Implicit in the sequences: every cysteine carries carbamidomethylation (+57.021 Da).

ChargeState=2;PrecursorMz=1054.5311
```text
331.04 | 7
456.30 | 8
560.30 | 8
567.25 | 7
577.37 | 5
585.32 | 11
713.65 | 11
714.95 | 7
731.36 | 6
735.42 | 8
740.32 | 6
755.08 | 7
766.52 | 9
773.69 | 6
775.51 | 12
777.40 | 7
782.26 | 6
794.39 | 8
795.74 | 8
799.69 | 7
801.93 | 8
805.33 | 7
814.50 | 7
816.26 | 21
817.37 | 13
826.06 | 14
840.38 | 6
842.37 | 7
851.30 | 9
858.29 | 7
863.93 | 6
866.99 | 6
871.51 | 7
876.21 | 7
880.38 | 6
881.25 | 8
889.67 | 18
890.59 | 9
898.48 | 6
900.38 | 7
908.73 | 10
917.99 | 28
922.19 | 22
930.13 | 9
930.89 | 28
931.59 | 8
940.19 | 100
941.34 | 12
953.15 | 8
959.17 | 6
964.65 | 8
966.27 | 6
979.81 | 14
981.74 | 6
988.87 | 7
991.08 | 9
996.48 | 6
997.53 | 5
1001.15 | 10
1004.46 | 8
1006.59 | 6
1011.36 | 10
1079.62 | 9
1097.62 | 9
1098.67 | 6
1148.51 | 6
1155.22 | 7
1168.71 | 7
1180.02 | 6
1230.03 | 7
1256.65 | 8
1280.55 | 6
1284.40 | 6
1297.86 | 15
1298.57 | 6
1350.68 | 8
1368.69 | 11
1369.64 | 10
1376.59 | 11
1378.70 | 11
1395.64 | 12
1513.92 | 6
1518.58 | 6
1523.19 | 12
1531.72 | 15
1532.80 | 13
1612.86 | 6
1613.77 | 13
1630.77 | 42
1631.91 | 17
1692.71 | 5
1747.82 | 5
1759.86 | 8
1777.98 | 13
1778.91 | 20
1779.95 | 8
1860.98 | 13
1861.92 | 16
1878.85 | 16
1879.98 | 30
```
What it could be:
#1 EVKVEKPTADAEAYVFTPN 99%
Mods: none
Chemical formula: C95H146N22O32
Calculated mass: 2107.0474 Da
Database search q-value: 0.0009
Protein: Complement C1s subcomponent (C1S, P09871)
Protein's organism: Homo sapiens
Termini: one end was not made by the enzyme
Annotation: 331.04: y3, 577.37: y5, 740.32: y6, 1011.36: y9, 1298.57: y12, 1395.64: y13, 1879.98: y17, 456.30: b4, 585.32: b5, 1097.62: b10, 1168.71: b11, 1297.86: b12, 1368.69: b13, 1531.72: b14, 766.52: b14^2, 1630.77: b15, 1777.98: b16, 889.67: b16^2, 1878.85: b17, 560.30: y5-NH3, 794.39: y7-NH3, 567.25: b5-H2O, 964.65: b9-H2O, 1079.62: b10-H2O, 1350.68: b13-H2O, 1513.92: b14-H2O, 1612.86: b15-H2O, 1613.77: b15-NH3, 1759.86: b16-H2O, 1860.98: b17-H2O, 940.19: y8 or b17^2, 1098.67: b10 M+1, 1369.64: b13 M+1, 1532.80: b14 M+1, 1631.91: b15 M+1

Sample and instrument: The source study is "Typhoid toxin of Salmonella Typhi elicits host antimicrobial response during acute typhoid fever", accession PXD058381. Derived from Homo sapiens. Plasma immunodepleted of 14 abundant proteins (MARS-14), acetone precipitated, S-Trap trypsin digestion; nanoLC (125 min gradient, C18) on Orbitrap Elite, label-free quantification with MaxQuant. The sample: material: blood plasma, immunodepleted of 14 abundant proteins. Peptides were generated by digestion with trypsin. The fragmentation method was CID, and the measurements were made on LTQ Orbitrap Elite. Low-resolution MS/MS; allow 0.5 m/z on fragment masses.